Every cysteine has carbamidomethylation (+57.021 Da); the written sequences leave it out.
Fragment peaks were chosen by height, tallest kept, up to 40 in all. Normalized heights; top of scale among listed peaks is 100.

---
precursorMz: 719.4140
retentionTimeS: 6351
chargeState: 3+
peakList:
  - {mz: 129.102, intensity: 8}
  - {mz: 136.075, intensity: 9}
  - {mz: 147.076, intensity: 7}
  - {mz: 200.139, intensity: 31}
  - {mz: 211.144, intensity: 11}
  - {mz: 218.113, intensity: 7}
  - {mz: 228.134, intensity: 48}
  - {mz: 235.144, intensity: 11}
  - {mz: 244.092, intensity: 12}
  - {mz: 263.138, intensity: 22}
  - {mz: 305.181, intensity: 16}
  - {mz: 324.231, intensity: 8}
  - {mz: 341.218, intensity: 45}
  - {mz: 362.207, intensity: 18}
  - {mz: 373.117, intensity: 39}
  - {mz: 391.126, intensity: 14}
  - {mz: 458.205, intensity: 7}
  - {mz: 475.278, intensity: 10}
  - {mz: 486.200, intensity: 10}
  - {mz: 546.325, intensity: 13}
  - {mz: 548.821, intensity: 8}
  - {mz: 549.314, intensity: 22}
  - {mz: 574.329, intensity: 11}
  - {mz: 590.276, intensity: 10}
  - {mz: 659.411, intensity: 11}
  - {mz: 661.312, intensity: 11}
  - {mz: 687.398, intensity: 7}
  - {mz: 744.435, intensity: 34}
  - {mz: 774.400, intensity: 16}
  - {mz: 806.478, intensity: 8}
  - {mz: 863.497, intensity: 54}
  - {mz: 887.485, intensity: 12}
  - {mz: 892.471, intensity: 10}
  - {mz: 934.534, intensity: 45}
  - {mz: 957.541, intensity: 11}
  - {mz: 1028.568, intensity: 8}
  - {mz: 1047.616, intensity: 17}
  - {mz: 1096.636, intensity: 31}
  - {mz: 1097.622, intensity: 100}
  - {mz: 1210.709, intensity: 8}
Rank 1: VYVLPVTIDQANVGILQSAR
Probability: 0.55
Not ruled out: VYVLPVTINQANVGILQSAR at M+1 - 0.35
The fragments do not clearly separate these candidates.
Ion assignments (first sequence):
ion	m/z
imm. Y	136.075
a2+	235.144
b2+	263.138
b3+	362.207
y5+	574.329
y7+	744.435
y9+	957.541
Probably mixed in: ENM(ox)LAGFIAGITGK (2+, m/z 719.37): b2+ 244.092, y3+ 305.181, b3+ 391.126, y6+ 546.325, y7+ 659.411, y8+ 806.478, y9+ 863.497, y10+ 934.534, y11+ 1047.616

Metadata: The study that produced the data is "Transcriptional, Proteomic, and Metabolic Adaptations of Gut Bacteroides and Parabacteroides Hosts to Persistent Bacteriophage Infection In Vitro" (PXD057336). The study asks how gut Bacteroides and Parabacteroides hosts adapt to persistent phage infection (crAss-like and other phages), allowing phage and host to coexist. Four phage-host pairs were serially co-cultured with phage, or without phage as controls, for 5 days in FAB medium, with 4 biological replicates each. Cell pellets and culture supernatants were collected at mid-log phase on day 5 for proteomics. Cleavage enzyme: trypsin. Which instrument and fragmentation? Orbitrap Exploris 480 and HCD.